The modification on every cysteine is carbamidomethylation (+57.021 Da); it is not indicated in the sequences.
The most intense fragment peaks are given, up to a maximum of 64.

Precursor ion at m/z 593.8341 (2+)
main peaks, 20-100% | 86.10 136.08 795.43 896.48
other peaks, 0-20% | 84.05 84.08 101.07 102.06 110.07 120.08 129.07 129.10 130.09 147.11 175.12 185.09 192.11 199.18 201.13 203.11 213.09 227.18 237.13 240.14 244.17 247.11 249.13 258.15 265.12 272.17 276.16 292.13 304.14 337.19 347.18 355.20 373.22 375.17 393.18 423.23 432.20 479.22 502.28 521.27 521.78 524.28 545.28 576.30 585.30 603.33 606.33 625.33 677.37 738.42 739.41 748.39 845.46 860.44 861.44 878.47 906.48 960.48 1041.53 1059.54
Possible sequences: {"ILDPAASVTGSR": "75%"}
Fragment matches: {"86.10": "imm. L/I", "175.12": "y1", "199.18": "a2", "227.18": "b2", "423.23": "y9^2", "585.30": "precursor-NH3^2", "606.33": "y6", "677.37": "y7", "748.39": "y8", "845.46": "y9", "960.48": "y10"}

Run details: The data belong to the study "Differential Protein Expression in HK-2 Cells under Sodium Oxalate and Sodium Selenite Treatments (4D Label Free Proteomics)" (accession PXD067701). The sample material stems from Homo sapiens. Conditions of this sample: strain: HK-2; material: cells. Digested with trypsin. Instrument = Q Exactive; fragmentation = HCD.